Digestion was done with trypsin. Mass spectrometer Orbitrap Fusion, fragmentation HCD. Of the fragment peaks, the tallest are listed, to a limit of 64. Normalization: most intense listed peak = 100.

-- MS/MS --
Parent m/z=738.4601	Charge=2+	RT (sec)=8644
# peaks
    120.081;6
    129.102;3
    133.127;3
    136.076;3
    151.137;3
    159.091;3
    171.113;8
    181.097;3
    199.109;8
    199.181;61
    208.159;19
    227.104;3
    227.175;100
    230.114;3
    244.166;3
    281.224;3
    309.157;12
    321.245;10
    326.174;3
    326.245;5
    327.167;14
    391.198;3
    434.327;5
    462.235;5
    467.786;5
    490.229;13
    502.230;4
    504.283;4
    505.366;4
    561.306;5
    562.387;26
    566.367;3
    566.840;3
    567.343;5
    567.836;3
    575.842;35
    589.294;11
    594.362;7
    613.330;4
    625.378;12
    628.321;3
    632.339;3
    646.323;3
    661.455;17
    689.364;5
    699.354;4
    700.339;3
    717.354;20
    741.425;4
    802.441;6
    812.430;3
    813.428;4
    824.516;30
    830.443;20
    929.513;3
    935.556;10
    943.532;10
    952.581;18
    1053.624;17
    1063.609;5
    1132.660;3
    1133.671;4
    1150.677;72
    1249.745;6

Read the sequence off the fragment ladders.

The precursor is at m/z 738.4601, its charge is 2+, and its neutral mass is 1474.906 Da.

In the y series, reading runs from the C-terminus and begins at water plus a proton (19.018):
y1 151.137: +132.119 = K(+4.03)
y2 208.159: +57.022 = G
y3 321.245: +113.086 = L/I
y4 434.327: +113.082 = L/I
y5 505.366: +71.039 = A
y6 562.387: +57.021 = G
y7 661.455: +99.068 = V
y8 824.516: +163.061 = Y
y9 952.581: +128.065 = Q
y10 1053.624: +101.043 = T
y11 1150.677: +97.053 = P
y12 1249.745: +99.068 = V
MH+ minus the last y ion: 226.17 = a mass that would fit L/I + L/I

For the b series, read from the N-terminus and start from a proton (1.007):
b2 227.175: +226.168 = a mass that would fit L/I + L/I
b3 326.245: +99.070 = V

These singly charged ions give only part of the sequence: <226.168>VPTQYVGALLGK[Label:2H(4)]. Read L as L or I.

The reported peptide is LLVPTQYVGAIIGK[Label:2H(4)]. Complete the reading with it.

226.168 Da is LL, whose residues add up to 226.168.
Calculated mass 1474.906 Da; observed 1474.906 Da.

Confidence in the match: confident
Peaks accounted for: 227.175 = b2; 1150.677 = y11; 199.181 = a2; 575.842 = y11^2; 824.516 = y8; 562.387 = y6; 208.159 = y2; 952.581 = y9; 1053.624 = y10; 661.455 = y7; 327.167 = int(PTQ); 490.229 = int(PTQY); 625.378 = y12^2; 309.157 = int(PTQ-H2O); 589.294 = int(PTQYV); 321.245 = y3; 935.556 = y9-NH3; 171.113 = int(IG); 199.109 = int(PT); 1249.745 = y12; 326.245 = b3; 434.327 = y4; 505.366 = y5; 1133.671 = y11-H2O 13C; 230.114 = int(TQ); 1132.660 = y11-H2O; 391.198 = int(QYV); 646.323 = int(PTQYVG); 136.076 = imm. Y; 151.137 = y1; 133.127 = y1-H2O; 181.097 = int(PT-H2O); 566.840 = y11-H2O^2